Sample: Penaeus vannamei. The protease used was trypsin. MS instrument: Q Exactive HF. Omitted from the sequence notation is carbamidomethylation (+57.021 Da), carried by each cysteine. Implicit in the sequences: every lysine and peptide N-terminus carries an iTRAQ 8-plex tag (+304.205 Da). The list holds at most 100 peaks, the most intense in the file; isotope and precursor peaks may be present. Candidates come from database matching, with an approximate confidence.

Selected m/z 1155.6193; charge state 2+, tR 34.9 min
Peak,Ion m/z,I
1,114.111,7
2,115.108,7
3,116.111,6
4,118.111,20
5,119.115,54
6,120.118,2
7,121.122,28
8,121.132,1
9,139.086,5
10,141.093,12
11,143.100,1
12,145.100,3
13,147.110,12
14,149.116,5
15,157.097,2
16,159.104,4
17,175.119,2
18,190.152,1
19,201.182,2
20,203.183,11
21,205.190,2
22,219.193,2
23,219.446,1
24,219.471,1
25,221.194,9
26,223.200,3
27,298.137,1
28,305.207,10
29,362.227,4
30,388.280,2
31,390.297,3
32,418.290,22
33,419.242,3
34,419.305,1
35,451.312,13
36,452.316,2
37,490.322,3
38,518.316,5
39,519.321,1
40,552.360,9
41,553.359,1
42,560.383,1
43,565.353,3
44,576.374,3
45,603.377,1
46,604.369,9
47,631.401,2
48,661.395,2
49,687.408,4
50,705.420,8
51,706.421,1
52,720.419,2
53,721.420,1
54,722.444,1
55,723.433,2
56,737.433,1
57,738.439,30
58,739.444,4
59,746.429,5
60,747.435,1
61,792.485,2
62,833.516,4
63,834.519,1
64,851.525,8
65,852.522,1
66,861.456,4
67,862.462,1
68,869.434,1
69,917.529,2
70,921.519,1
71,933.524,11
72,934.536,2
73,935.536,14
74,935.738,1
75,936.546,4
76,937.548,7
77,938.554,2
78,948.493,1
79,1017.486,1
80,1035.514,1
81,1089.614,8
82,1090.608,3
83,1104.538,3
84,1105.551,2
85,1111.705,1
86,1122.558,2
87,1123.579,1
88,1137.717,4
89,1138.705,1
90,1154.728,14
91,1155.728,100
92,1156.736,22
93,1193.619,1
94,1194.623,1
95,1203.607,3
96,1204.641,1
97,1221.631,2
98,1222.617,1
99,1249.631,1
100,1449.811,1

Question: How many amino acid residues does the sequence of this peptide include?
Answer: 18 residues long.

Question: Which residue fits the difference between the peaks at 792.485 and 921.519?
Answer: A gap of 129.034 fits glutamate (E), residue mass 129.043.

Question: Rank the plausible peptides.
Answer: GGVLDDSSSVPAEGGINK
Confidence in the match: near certain

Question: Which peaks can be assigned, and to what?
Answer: reporter at 114.111, reporter at 115.108, reporter at 116.111, reporter at 118.111, reporter at 119.115, reporter at 120.118, reporter at 121.122, b1 at 362.227, y1 at 451.312, y1 isotope at 452.316, a3 at 490.322, b3 at 518.316, b3 isotope at 519.321, y2 at 565.353, b4 at 631.401, b5 at 746.429, b5 isotope at 747.435, y5 at 792.485, b6 at 861.456, b6 isotope at 862.462, y6 at 921.519, b7 at 948.493, b8 at 1035.514, y8 at 1089.614, y8 isotope at 1090.608, b9-H2O at 1104.538, b9-H2O isotope at 1105.551, b9 at 1122.558, a10 at 1193.619, a10 isotope at 1194.623, b10-H2O at 1203.607, b10 at 1221.631, y12 at 1449.811

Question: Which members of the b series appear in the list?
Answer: b1, b3, b4, b5, b6, b7, b8, b9 and b10.

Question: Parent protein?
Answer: Fibronectin type-III domain-containing protein (C7M84_005580, A0A3R7QRS7), residues 263 to 280.